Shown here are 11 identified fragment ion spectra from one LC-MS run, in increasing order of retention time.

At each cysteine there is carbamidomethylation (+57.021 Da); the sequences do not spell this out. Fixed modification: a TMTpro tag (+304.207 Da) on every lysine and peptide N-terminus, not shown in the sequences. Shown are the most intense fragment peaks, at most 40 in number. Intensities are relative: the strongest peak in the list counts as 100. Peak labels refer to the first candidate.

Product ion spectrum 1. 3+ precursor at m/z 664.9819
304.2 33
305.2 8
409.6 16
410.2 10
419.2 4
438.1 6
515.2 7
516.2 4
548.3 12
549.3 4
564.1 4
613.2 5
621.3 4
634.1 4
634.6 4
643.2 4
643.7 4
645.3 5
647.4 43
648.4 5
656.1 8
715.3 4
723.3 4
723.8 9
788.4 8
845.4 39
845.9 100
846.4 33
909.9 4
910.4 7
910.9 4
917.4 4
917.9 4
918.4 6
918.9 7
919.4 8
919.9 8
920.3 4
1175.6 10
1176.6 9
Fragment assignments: 304.2 is y2; 419.2 is y3; 409.6 is y7++; 723.8 is y14++; 548.3 is b3; 1175.6 is b10; 845.9 is b15++; 909.9 is b16++; 549.3 is b3 iso1; 1176.6 is b10 iso1
First choice: GADQAGAQGDGARDDER, probability 0.90

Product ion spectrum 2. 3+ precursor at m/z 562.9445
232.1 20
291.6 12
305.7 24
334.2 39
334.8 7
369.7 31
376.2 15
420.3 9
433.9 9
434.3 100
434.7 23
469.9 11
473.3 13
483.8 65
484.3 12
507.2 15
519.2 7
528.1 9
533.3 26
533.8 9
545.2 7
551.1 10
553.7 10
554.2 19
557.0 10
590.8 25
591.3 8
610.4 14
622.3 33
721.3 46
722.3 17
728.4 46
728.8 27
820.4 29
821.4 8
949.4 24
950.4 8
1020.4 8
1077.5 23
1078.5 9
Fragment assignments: 232.1 is y2; 507.2 is y4; 622.3 is y5; 721.3 is y6; 820.4 is y7; 949.4 is y8; 1020.4 is y9; 1077.5 is y10; 376.2 is b1; 473.3 is b2; 610.4 is b3; 305.7 is b3++; 334.2 is b4++; 369.7 is b5++; 434.3 is b6++; 483.8 is b7++; 533.3 is b8++; 590.8 is b9++; 728.4 is b11++; 557.0 is p-H2O+++; 722.3 is y6 iso1; 821.4 is y7 iso1; 950.4 is y8 iso1; 1078.5 is y10 iso1
First choice: APHGAEVVDCDGR, probability 0.99

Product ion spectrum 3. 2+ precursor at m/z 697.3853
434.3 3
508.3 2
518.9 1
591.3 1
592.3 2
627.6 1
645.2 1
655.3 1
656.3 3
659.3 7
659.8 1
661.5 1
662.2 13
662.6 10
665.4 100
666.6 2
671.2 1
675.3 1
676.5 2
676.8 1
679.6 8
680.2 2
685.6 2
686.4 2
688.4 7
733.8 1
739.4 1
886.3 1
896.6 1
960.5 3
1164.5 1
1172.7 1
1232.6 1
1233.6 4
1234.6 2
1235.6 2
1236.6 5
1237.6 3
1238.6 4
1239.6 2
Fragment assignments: 960.5 is y6; 688.4 is p-H2O++
First choice: EGTFM(+15.99)GK, probability 0.90

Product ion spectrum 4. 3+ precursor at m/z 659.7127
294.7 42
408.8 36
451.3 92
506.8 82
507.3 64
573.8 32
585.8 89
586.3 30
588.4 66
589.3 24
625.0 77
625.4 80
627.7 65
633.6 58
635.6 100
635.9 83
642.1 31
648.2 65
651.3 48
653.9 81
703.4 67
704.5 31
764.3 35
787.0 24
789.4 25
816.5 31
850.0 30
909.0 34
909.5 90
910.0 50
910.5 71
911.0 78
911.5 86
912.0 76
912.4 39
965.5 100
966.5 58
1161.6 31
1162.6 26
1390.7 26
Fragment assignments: 451.3 is y1; 588.4 is y2; 703.4 is y3; 816.5 is y4; 408.8 is y4++; 506.8 is y6++; 965.5 is b8; 1161.6 is b10; 764.3 is b13++; 653.9 is p-H2O+++; 589.3 is y2 iso1; 704.5 is y3 iso1; 966.5 is b8 iso1; 1162.6 is b10 iso1
First choice: TIGGTSGSPVIDHK, probability 0.90

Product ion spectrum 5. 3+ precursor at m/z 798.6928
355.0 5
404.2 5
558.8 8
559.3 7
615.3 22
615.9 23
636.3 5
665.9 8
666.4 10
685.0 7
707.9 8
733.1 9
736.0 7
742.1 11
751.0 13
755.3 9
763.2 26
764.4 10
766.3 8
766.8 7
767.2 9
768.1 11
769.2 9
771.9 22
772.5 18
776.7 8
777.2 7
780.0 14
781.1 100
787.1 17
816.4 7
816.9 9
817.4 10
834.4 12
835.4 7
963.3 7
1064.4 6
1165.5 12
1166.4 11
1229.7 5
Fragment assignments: 404.2 is y4; 763.2 is y7; 834.4 is y8; 963.3 is y9; 1064.4 is y10; 1165.5 is y11; 817.4 is b4; 558.8 is b7++; 1229.7 is b8; 615.3 is b8++; 665.9 is b9++; 781.1 is b11++; 771.9 is b11-H2O++; 764.4 is y7 iso1; 835.4 is y8 iso1; 1166.4 is y11 iso1
First choice: DYYAGQNITTEADDEGDGR, probability 0.90

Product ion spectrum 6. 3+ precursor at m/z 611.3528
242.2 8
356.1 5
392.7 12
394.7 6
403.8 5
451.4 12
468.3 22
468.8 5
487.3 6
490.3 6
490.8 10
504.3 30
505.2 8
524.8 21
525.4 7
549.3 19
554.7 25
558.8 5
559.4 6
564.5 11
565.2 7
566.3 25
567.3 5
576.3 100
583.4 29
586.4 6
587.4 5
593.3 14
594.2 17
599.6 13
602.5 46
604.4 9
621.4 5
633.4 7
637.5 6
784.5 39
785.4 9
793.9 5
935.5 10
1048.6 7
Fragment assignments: 784.5 is y8; 392.7 is y8++; 935.5 is b6; 468.3 is b6++; 1048.6 is b7; 524.8 is b7++; 793.9 is b13++; 564.5 is b8-H2O++; 785.4 is y8 iso1
First choice: TVTTVELPEAGLAAR, probability 0.90

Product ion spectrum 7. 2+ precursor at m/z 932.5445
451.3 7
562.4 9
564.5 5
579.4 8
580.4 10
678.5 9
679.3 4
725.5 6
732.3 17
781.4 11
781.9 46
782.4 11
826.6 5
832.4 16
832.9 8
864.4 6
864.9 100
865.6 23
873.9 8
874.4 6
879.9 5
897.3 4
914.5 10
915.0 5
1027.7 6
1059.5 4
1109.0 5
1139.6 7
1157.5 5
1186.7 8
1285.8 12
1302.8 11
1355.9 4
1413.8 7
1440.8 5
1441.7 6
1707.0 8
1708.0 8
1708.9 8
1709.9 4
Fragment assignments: 451.3 is y1; 579.4 is y2; 678.5 is y3; 1139.6 is y7; 1302.8 is y8; 562.4 is b3; 725.5 is b4; 1186.7 is b8; 1285.8 is b9; 1413.8 is b10; 679.3 is y3 iso1
First choice: SGIYSFNLVQK, probability 0.90

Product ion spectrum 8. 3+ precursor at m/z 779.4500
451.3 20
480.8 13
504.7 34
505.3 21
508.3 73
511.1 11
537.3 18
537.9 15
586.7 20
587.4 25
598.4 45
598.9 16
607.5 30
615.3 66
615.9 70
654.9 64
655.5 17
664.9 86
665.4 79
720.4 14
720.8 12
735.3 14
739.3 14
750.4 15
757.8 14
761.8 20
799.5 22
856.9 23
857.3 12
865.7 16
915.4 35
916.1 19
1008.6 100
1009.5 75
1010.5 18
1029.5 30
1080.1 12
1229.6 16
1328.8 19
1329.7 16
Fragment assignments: 451.3 is y1; 598.4 is y2; 1008.6 is y6; 504.7 is y6++; 537.3 is b8++; 1229.6 is b10; 615.3 is b10++; 1328.8 is b11; 664.9 is b11++; 505.3 is a2; 1009.5 is y6 iso1; 1329.7 is b11 iso1
First choice: DLAGTVVLVGVPTPDM(+15.99)K, probability 0.90

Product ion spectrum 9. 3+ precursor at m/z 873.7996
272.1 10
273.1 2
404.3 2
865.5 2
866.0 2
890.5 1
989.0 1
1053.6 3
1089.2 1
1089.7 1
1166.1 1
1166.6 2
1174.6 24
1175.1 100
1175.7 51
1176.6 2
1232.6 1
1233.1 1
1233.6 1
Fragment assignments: 272.1 is y2; 890.5 is y8; 404.3 is b1; 1175.7 is b9; 865.5 is b13++; 1053.6 is b16++; 1174.6 is b19++; 1176.6 is b9 iso1
First choice: VVLLSSANSRPWDFVEAGDPR, probability 0.90

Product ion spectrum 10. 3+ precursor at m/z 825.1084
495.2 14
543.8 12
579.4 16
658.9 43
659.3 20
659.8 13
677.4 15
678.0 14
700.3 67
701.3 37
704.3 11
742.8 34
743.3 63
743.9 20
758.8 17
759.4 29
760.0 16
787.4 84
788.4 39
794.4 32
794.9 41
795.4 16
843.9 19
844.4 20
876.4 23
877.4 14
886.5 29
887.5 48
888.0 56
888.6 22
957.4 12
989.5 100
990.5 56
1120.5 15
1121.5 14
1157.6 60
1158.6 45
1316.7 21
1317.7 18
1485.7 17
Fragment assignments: 700.3 is y6; 787.4 is y7; 886.5 is y8; 957.4 is y9; 1120.5 is y10; 1316.7 is y12; 658.9 is y12++; 743.3 is y14++; 876.4 is b5; 989.5 is b6; 495.2 is b6++; 543.8 is b7++; 1157.6 is b8; 579.4 is b8++; 677.4 is b10++; 759.4 is b11++; 794.9 is b12++; 844.4 is b13++; 888.0 is b14++; 701.3 is y6 iso1; 788.4 is y7 iso1; 877.4 is b5 iso1; 990.5 is b6 iso1; 1121.5 is y10 iso1; 1158.6 is b8 iso1; 1317.7 is y12 iso1
First choice: DVIDELPAPVYAVSPDLAER, probability 0.90

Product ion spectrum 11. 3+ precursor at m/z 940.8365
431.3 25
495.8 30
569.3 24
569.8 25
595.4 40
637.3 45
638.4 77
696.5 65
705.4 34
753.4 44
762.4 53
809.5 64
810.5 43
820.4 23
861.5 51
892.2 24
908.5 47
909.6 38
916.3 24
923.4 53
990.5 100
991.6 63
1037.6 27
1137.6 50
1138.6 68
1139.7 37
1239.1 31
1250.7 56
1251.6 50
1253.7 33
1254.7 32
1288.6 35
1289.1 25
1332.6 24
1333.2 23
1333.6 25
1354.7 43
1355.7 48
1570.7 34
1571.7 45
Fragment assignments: 595.4 is y5; 696.5 is y6; 809.5 is y7; 908.5 is y8; 1037.6 is y9; 1138.6 is y10; 569.8 is y10++; 1253.7 is y11; 1354.7 is y12; 1570.7 is y14; 916.3 is y16++; 705.4 is b4; 762.4 is b5; 861.5 is b6; 431.3 is b6++; 990.5 is b7; 1137.6 is b8; 569.3 is b8++; 1250.7 is b9; 892.2 is b14++; 1239.1 is b20++; 1288.6 is b21++; 810.5 is y7 iso1; 991.6 is b7 iso1; 1139.7 is y10 iso1; 1251.6 is b9 iso1; 1254.7 is y11 iso1
First choice: LTADGVEFLSETDTEVLTHLVAR, probability 0.99

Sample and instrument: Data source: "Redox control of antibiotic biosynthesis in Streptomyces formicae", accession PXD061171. The sample was taken from Streptomyces formicae. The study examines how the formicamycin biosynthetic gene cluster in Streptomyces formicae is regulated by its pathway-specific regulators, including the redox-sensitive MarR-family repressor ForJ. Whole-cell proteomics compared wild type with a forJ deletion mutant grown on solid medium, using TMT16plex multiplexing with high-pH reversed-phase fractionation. Conditions of this sample: material: whole-cell biomass; medium: SFM agar; time: 5 days growth. Proteolysis: trypsin. Acquisition: CID on Orbitrap Eclipse. Low-resolution MS/MS; allow 0.5 m/z on fragment masses.